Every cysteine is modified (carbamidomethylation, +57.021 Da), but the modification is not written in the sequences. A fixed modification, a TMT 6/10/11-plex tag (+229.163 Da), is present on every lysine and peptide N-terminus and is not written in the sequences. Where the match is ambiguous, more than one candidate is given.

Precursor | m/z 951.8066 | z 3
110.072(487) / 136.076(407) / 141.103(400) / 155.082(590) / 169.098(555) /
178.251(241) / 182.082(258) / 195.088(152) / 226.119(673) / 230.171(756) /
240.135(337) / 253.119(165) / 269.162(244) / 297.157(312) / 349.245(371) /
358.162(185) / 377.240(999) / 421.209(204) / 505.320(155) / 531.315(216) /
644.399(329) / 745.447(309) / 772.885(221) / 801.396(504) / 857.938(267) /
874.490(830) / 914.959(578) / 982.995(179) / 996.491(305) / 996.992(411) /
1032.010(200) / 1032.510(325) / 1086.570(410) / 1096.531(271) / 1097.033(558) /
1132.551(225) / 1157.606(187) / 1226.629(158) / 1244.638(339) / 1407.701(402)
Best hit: FPGLTEPDASYHGLNYAEALGPAAY (near certain, 99%)
Molecular formula: C129[13C]4H190N29[15N]O40 | Matched intensity: 92% | Cleavages seen: 19 of 24 | From protein: O-acetylhomoserine/O-acetylserine sulfhydrylase (Dhaf_1146, B8G0Z0) | Location: 236-260 | Protein's organism: Desulfitobacterium hafniense
Labelled peaks: {"110.072": "imm. H", "136.076": "imm. Y", "141.103": "internal PA-CO", "155.082": "internal PG", "169.098": "internal PA", "182.082": "y1", "195.088": "internal HG", "226.119": "internal GPA", "230.171": "intact tag", "240.135": "internal PAA", "253.119": "y2", "297.157": "internal GPAA", "349.245": "a1", "377.240": "b1", "421.209": "y4", "531.315": "b3", "644.399": "b4", "745.447": "b5", "772.885": "b12^2", "801.396": "b13^2", "857.938": "b14^2", "874.490": "b6", "914.959": "b15^2", "996.491": "b16^2", "996.992": "b16^2 M+1", "1032.010": "b17^2", "1032.510": "b17^2 M+1", "1086.570": "b8", "1096.531": "b18^2", "1097.033": "b18^2 M+1", "1157.606": "b9", "1226.629": "b10-H2O", "1244.638": "b10", "1407.701": "b11"}

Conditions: Sample organism: Desulfitobacterium hafniense DCB-2. Experimental condition: strain: DCB-2; material: cells; extract: OFF-Gel peptide fraction; fraction: 01. Digestion enzyme: trypsin. Instrument used: Orbitrap Fusion Lumos. Fragmentation used: HCD.